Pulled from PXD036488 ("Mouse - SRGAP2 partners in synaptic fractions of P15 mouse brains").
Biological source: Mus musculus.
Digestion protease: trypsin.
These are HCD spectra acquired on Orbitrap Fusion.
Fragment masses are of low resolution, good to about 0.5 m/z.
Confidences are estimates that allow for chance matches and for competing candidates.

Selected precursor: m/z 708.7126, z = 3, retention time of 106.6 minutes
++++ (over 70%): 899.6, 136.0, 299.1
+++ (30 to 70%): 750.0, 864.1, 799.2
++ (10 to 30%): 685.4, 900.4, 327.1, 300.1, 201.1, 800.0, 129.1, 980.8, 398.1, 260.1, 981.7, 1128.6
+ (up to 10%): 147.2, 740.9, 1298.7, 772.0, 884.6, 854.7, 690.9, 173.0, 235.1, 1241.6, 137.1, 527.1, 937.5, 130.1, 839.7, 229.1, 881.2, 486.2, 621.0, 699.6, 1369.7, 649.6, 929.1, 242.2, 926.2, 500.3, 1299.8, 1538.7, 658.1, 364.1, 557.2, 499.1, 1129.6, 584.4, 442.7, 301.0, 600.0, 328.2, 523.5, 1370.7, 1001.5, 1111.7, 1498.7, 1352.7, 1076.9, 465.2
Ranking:
- YYAEVEAGIEDLRELLLK | 99%
Modified residues: none; Theoretical neutral mass: 2123.1150 Da; Precursor mass error: +0.4 ppm; Matched intensity: 67%; Backbone bonds with an ion: 12 of 17; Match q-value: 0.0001; Source protein: Exocyst complex component 2 (Exoc2, Q9D4H1); Location: 324-341; Organism: Mus musculus; Measured neutral mass: 2123.116 Da; Residues whose order the peaks leave open: E10-D11, L12-E14
Fragment matches: 147.2 y1, 260.1 y2, 486.2 y4, 884.6 y7, 1128.6 y9, 1241.6 y10, 1298.7 y11, 1369.7 y12, 685.4 y12++, 1498.7 y13, 750.0 y13++, 799.2 y14++, 864.1 y15++, 899.6 y16++, 327.1 b2, 398.1 b3, 527.1 b4, 129.1 y1-H2O, 242.2 y2-H2O, 1111.7 y9-NH3, 1352.7 y12-NH3, 740.9 y13-H2O++, 299.1 a2, 136.0 immonium Y, 1129.6 y9 isotope, 1299.8 y11 isotope, 1370.7 y12 isotope